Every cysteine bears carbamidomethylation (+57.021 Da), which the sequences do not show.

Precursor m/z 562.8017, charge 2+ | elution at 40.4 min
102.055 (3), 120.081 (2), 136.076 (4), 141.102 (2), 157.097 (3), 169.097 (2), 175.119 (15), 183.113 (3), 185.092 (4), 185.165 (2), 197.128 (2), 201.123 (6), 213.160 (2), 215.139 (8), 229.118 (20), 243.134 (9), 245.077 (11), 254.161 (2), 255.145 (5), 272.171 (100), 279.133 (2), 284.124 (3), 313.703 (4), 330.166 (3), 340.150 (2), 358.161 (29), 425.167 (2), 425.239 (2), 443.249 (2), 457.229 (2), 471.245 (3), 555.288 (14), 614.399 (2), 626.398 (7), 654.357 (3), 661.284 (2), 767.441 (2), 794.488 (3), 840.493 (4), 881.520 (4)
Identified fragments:
m/z 175.119: y1 +R
m/z 272.171: y2 +P
m/z 555.288: y5 +PAD
m/z 654.357: y6 +V
m/z 767.441: y7 +L
m/z 229.118: b2 +ID
m/z 358.161: b3 +E
m/z 471.245: b4 +L
m/z 254.161: y2-H2O
m/z 255.145: y2-NH3
m/z 340.150: b3-H2O
m/z 201.123: a2
m/z 330.166: a3
m/z 443.249: a4
m/z 141.102: internal PA-CO
m/z 169.097: internal PA
m/z 185.165: internal LV-CO
m/z 197.128: internal VP
m/z 213.160: internal LV
m/z 215.139: internal EL-CO
m/z 243.134: internal EL
m/z 245.077: internal DE
m/z 284.124: internal PAD
m/z 457.229: internal DELV
m/z 102.055: E immonium
Assignment: IDELVPADPR
Certainty: very strong, 99%
Other contenders: n/a
Explained intensity: 84%
Backbone bonds with an ion: 6 of 9
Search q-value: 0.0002
Protein: Uncharacterized protein (Synpcc7942_0862, Q31PX7)
Precursor neutral mass: 1123.589 Da

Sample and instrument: The sample material stems from Synechococcus elongatus PCC 7942 = FACHB-805. Recorded for this sample: strain: PCC 7942; material: isolated thylakoid membranes; genotype: wild type; medium: BG11; treatment: growth light (40 µmol photons m-2 s-1); time: 14 days. Proteolytic enzyme: trypsin. Spectra were acquired on Q Exactive.